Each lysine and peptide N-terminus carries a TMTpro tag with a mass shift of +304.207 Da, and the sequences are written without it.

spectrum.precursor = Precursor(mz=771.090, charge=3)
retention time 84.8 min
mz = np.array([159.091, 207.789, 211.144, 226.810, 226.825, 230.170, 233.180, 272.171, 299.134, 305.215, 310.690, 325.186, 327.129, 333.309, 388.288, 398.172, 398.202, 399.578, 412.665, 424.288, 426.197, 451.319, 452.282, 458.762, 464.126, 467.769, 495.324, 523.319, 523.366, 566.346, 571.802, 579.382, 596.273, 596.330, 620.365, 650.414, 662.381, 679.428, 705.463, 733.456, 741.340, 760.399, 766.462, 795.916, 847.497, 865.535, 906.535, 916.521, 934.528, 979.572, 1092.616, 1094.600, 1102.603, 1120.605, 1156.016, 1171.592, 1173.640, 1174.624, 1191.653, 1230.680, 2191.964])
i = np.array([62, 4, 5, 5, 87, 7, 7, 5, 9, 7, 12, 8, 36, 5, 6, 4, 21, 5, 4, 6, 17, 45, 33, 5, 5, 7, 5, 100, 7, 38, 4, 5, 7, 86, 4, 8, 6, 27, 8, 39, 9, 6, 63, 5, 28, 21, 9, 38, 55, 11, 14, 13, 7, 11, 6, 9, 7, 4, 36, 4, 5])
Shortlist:
1. FAPLNSWPDNVSLDK | near certain, 99%
Mods: only the fixed ones | Formula: C94[13C]14H165N21[15N]4O30 | Calculated monoisotopic mass: 2310.2505 Da | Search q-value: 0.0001 | Neutral mass: 2310.248 Da
Explained peaks:
ion	m/z
immonium W	159.091
int(PL)	211.144
tag ion	305.215
int(PLN)	325.186
int(PDN)	327.129
a1	424.288
int(PDNV)	426.197
y1	451.319
b1	452.282
a2	495.324
b2	523.319
y2	566.346
y8 2+	596.330
y3	679.428
a4	705.463
b4	733.456
y4	766.462
b5	847.497
y5	865.535
a6	906.535
b6-H2O	916.521
b6	934.528
y6	979.572
a7	1092.616
y7	1094.600
b7-H2O	1102.603
b7	1120.605
y8-H2O	1173.640
y8-NH3	1174.624
y8	1191.653

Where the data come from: For digestion, trypsin was used. What were the spectra measured on? Orbitrap Fusion Lumos.